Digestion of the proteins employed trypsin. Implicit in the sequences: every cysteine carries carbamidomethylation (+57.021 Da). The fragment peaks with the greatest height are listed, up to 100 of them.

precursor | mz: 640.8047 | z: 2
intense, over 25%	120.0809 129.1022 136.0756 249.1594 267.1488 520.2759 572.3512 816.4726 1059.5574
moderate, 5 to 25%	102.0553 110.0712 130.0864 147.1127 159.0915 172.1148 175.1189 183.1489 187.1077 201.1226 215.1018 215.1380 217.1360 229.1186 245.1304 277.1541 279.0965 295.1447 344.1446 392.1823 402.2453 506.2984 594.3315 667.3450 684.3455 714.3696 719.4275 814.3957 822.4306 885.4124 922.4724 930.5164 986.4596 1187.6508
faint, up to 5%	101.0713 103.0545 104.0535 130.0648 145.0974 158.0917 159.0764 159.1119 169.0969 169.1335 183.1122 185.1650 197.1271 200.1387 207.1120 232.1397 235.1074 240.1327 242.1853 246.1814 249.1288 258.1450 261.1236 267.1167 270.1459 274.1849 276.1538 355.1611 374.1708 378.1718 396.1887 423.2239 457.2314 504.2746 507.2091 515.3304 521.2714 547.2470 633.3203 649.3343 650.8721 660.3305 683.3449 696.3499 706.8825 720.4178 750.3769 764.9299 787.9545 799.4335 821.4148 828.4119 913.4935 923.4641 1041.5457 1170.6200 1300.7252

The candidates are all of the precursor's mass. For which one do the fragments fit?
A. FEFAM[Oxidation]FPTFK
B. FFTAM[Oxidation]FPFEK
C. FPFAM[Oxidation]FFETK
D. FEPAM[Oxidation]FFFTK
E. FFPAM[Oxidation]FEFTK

The answer is B. b and y ions matched in the spectrum: 1 for A, 10 for B, 2 for C, 2 for D and 3 for E.

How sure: near certain, 99%
Peak labels: 147.11: y1 | 276.15: y2 | 423.22: y3 | 520.28: y4 | 667.35: y5 | 814.40: y6 | 885.41: y7 | 986.46: y8 | 295.14: b2 | 396.19: b3 | 129.10: y1-H2O | 130.09: y1-NH3 | 258.15: y2-H2O | 649.33: y5-H2O | 750.38: y6-CH4SO | 821.41: y7-CH4SO | 922.47: y8-CH4SO | 267.15: a2 | 374.17: internal PFE | 102.06: immonium E | 104.05: immonium M | 120.08: immonium F